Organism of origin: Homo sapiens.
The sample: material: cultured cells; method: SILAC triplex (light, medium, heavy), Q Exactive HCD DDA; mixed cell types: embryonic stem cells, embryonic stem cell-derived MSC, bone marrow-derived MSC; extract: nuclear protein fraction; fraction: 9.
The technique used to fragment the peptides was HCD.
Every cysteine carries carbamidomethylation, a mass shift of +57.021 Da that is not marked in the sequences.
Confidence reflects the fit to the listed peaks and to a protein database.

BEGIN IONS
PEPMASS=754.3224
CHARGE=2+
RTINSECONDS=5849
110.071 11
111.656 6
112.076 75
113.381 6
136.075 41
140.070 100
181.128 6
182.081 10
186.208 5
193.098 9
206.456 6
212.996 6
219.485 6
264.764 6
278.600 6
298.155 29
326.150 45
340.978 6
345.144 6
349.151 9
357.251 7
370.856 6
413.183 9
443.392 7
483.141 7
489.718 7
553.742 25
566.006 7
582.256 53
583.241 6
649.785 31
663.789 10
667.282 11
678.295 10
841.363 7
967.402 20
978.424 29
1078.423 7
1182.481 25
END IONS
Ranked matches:
#1 (+42.01)-PWSQHYHQGYY (prob. 0.99)
Modified residues: acetylation on the N-terminus; Molecular formula: C72H86N18O19; Theoretical neutral mass: 1506.6317 Da; Precursor error: -0.9 ppm; Intensity explained: 81%; Bond coverage: 10 of 10; Source protein: Heterogeneous nuclear ribonucleoprotein U (HNRNPU, Q00839); Location: 815-825; Taxon: Homo sapiens; Precursor neutral mass: 1506.630 Da; Stretches of unproven order: none
Explained peaks:
m/z 140.070: b1
m/z 112.076: a1
m/z 582.256: b9^2+
m/z 326.150: b2
m/z 136.075: immonium Y
m/z 978.424: b7
m/z 298.155: a2
m/z 1182.481: y9
m/z 553.742: b8^2+
m/z 967.402: y7
m/z 667.282: y5
m/z 110.071: immonium H
m/z 678.295: b5
m/z 182.081: y1
m/z 663.789: b10^2+
m/z 413.183: b3
m/z 349.151: internal QGY
m/z 1078.423: y8-NH3
m/z 841.363: b6
m/z 489.718: b7^2+
m/z 345.144: y2
m/z 583.241: y9-NH3^2+